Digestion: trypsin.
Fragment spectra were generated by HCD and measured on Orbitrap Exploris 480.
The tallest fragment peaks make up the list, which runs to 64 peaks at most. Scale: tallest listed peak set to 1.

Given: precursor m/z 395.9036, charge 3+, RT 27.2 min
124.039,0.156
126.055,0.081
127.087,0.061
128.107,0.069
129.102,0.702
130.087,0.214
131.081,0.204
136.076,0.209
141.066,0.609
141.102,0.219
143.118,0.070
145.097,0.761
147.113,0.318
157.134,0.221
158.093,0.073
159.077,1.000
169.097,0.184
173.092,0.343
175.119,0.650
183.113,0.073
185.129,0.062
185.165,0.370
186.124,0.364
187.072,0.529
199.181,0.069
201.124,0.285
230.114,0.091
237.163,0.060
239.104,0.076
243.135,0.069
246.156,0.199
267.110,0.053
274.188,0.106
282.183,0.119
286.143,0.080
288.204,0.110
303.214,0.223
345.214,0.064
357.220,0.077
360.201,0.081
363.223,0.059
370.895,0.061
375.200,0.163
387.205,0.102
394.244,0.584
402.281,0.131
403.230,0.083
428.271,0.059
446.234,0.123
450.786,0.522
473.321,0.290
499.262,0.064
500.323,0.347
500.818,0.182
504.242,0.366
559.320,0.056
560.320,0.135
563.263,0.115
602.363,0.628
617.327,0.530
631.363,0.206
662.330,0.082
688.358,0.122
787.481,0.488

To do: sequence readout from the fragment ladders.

The precursor at m/z 395.9036 with charge 3+ has a neutral mass of 1184.689 Da.

Beginning at water plus a proton (19.018), read the y ions from the C-terminus:
y1 175.119: +156.101 = R
y2 303.214: +128.095 = K
y3 402.281: +99.067 = V
y4 473.321: +71.040 = A
y5 602.363: +129.042 = E
y6 787.481: +185.118 = K(+57.02)
Interval from the last y ion to the full peptide (MH+): 398.22 = an unassigned stretch

The b series is read from the N-terminus and starts from a proton (1.007):
b 187.072: +186.065 = possibly W, or A + D, or E + G (order not shown)
b 286.143: +99.071 = V

Given the precursor mass, the b ion at 286.143 and the y ion at 787.481 break bonds that are 113.08 apart: L/I

Partial sequence: {186.065}VLK[Carbamidomethyl]EAVKR. L stands for leucine or isoleucine, which have the same mass.

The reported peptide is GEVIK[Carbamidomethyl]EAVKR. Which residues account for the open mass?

Gap 186.065 -> GE (186.064)
Total: 1184.688 Da calculated, 1184.689 Da from the precursor.

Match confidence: good, 90%
Fragment ions: 175.119 = y1 +R | 303.214 = y2 +K | 402.281 = y3 +V | 473.321 = y4 +A | 237.163 = y4^2 | 602.363 = y5 +E | 787.481 = y6 +K[Carbamidomethyl] | 394.244 = y6^2 | 450.786 = y7^2 +I | 500.323 = y8^2 +V | 187.072 = b2 +GE | 286.143 = b3 +V | 158.093 = y1-NH3 | 159.077 = a2